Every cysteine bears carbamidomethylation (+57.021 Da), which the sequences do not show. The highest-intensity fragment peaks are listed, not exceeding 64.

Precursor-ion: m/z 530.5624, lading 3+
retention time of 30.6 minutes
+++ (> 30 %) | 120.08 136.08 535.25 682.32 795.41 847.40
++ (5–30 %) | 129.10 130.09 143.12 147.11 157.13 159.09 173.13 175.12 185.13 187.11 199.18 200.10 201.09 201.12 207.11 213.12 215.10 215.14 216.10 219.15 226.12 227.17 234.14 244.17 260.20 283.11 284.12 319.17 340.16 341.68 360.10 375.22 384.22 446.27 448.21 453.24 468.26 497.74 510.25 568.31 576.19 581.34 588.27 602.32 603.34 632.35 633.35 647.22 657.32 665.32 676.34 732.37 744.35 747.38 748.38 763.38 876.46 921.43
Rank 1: CPTCGAAQSFFESK
Estimated probability: 0.99
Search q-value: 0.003; Protein: (thale cress) hypothetical protein (AXX17_At1g48980, A0A178W6Q7); Residues: 135-148; Observed mass: 1588.665 Da; Residues the ladder does not order: C1-G5, A7-Q8, F11-E12
Matched peaks: immonium F = 120.08, y(1)-18 = 129.10, b(6) = 647.22, y(1) = 147.11, y(6) = 744.35, y(2) = 234.14, b(5) = 576.19, y(4) = 510.25, y(1)-17 = 130.09, y(5) = 657.32

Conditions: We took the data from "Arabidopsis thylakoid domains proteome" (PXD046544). The sample was sourced from Arabidopsis thaliana. Experimental condition: strain: Col-0; genotype: wild type; material: thylakoid stroma lamellae fraction. Enzyme: trypsin. The instrument in this experiment was Q Exactive; ions were fragmented by HCD.